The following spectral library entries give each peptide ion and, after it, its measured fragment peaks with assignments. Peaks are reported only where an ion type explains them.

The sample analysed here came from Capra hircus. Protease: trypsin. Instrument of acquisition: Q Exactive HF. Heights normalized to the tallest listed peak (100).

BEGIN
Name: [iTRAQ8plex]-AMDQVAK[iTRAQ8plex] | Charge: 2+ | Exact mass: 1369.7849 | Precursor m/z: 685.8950
m/z, интенсивность, отнесение
101.071, 7, immonium Q
104.053, 7, immonium M
305.208, 30, intact tag
348.252, 8, a1
375.243, 15, y4^2
376.245, 100, b1
451.314, 35, y1
479.294, 5, a2
507.284, 25, b2
522.352, 29, y2
621.424, 7, y3
622.312, 66, b3
722.378, 12, a4
750.371, 64, b4
821.447, 12, a5
849.434, 30, b5
864.495, 7, y5
920.472, 16, b6
995.542, 7, y6
END
Confidence: confident, 99%